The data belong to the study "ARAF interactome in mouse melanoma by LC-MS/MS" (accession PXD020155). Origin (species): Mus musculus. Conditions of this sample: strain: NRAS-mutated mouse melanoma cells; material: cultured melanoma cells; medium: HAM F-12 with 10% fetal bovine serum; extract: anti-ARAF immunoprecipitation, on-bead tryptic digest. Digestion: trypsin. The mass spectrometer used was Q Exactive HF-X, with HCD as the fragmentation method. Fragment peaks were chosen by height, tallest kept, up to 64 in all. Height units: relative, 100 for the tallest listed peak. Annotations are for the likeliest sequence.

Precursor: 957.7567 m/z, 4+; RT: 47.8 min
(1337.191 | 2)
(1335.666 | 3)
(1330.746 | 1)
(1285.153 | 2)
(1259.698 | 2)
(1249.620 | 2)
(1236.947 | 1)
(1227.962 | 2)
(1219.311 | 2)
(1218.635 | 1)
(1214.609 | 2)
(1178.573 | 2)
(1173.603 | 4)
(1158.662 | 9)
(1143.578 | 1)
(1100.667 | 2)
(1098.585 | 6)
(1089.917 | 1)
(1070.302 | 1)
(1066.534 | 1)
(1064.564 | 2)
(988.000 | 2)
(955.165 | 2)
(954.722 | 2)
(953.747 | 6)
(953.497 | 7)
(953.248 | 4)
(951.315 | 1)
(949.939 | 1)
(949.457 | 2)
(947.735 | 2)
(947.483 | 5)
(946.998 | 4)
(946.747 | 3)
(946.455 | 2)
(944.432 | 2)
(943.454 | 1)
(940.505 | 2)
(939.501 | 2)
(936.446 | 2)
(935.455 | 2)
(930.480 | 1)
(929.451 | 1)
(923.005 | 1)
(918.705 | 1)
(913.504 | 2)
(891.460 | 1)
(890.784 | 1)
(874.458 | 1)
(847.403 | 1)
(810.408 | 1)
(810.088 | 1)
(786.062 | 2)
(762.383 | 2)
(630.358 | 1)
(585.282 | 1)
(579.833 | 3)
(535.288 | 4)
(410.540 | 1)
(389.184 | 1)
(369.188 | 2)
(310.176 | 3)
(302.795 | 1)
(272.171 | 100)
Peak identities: 310.176 [y2]; 535.288 [y4]; 1158.662 [y10]; 579.833 [y10++]; 1259.698 [y11]; 630.358 [y11++]; 1330.746 [y12]; 847.403 [b16++]; 988.000 [b18++]; 762.383 [b22+++]; 786.062 [b23+++]; 1249.620 [b25++]; 1285.153 [b26++]; 1335.666 [b27++]; 890.784 [b27+++]; 1098.585 [b33+++]; 1173.603 [b35+++]; 1227.962 [b36+++]; 953.248 [parent-H2O++++]; 953.497 [parent-NH3++++]; 389.184 [PQY internal]; 953.747 [parent-NH3++++ isotope]
Putative peptide: VMSTQRVANTSTQTMGPR(me2)PAAAAAAATPAVRTVPQYK
Assignment confidence: 20%
Other possibilities: VMSTQR(me2)VANTSTQTMGPRPAAAAAAATPAVRTVPQYK, probability 10%; other, probability 70%